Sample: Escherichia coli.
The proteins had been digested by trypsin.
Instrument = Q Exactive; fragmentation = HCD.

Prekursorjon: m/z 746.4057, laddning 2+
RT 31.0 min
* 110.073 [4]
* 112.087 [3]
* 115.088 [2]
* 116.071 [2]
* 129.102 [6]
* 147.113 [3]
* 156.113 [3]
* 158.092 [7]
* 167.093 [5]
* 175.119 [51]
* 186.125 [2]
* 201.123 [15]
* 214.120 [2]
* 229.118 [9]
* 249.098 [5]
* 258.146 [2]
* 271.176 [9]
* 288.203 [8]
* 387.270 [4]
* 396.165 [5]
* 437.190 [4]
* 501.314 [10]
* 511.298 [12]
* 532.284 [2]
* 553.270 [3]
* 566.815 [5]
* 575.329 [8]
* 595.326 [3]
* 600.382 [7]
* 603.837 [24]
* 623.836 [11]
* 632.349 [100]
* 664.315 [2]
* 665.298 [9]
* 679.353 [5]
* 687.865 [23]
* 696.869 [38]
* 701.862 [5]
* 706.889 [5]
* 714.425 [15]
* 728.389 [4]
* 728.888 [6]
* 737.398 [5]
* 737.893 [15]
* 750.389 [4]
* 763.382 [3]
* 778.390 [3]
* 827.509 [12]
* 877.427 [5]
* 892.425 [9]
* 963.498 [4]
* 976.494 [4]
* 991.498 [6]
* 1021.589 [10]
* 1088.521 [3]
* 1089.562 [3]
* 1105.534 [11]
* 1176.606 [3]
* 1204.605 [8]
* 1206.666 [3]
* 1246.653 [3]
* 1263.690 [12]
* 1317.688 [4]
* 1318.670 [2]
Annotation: 175.119 -> y1 +R; 288.203 -> y2 +L; 387.270 -> y3 +V; 501.314 -> y4 +N; 600.382 -> y5 +V; 714.425 -> y6 +N; 827.509 -> y7 +L; 1021.589 -> y8 +H[Carbamidomethyl]; 511.298 -> y8 2+; 575.329 -> y9 2+ +Q; 1206.666 -> y10 +G; 603.837 -> y10 2+; 1263.690 -> y11 +G; 632.349 -> y11 2+; 696.869 -> y12 2+ +E; 229.118 -> b2 +VE; 665.298 -> b6; 778.390 -> b7 +L; 892.425 -> b8 +N; 991.498 -> b9 +V; 1105.534 -> b10 +N; 553.270 -> b10 2+; 1204.605 -> b11 +V; 1317.688 -> b12 +L; 158.092 -> y1-NH3; 271.176 -> y2-NH3; 566.815 -> y9-NH3 2+; 595.326 -> y10-NH3 2+; 1246.653 -> y11-NH3; 623.836 -> y11-NH3 2+; 687.865 -> y12-H2O 2+; 201.123 -> a2; 258.146 -> a3; 750.389 -> a7; 963.498 -> a9; 1176.606 -> a11; 737.398 -> p-H2O 2+; 737.893 -> p-NH3 2+; 186.125 -> internal-NV-CO; 214.120 -> internal-NV; 437.190 -> internal-GGQH[Carbamidomethyl]; 110.073 -> Imm-H; 112.087 -> Imm-R-NH3
Rank 1: VEGGQH[Carbamidomethyl]LNVNVLR - 90%
Modified residues: carbamidomethylation on H6
Elemental formula: C63H106N22O20
Calculated monoisotopic mass: 1490.7954 Da
Mass error: +1.0 ppm
Share of listed intensity explained: 86%
Bonds covered: 12 of 12
Source protein: Autonomous glycyl radical cofactor (grcA, P68067)
Location: 67-79
Observed mass: 1490.797 Da